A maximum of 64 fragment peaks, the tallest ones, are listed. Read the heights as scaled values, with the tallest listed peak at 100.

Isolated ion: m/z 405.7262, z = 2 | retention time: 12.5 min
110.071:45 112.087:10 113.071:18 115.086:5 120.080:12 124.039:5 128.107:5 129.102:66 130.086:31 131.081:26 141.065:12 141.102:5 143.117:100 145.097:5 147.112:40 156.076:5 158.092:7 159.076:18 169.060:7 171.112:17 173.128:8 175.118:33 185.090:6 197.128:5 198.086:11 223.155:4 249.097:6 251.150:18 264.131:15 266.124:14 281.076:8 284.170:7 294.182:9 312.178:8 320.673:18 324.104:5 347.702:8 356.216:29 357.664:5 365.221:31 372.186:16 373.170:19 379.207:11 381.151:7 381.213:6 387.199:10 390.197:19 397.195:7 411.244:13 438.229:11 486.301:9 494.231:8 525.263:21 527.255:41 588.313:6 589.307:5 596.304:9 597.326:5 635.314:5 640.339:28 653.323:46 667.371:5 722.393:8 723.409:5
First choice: GILHQDK
Confidence: high, 90%
Modifications: none
Molecular formula: C35H59N11O11
Calculated monoisotopic mass: 809.4396 Da
Error: -2.1 ppm
Share of listed intensity explained: 48%
Bonds covered: 4 of 6
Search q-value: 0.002
Protein match: Pseudouridylate synthase RPUSD4, mitochondrial (RPUSD4, Q96CM3)
Protein positions: 98-104
Taxon: Homo sapiens
Observed mass: 809.438 Da
Peak identities:
147.112 → y1+
390.197 → y3+
527.255 → y4+
264.131 → y4++
640.339 → y5+
320.673 → y5++
171.112 → b2+
129.102 → y1-H2O+
130.086 → y1-NH3+
372.186 → y3-H2O+
373.170 → y3-NH3+
143.117 → a2+
379.207 → internal-LHQ
381.151 → internal-HQD
494.231 → internal-LHQD
110.071 → imm. H

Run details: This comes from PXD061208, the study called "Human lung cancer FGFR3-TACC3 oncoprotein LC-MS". Sample organism: Homo sapiens. Sample conditions: strain: A549; material: cell lysate immunoprecipitate; genotype: FGFR3 overexpression; extract: anti-FLAG immunoprecipitation. Enzymatic digestion was performed using trypsin. Instrument: Orbitrap Exploris 480; fragmentation: HCD.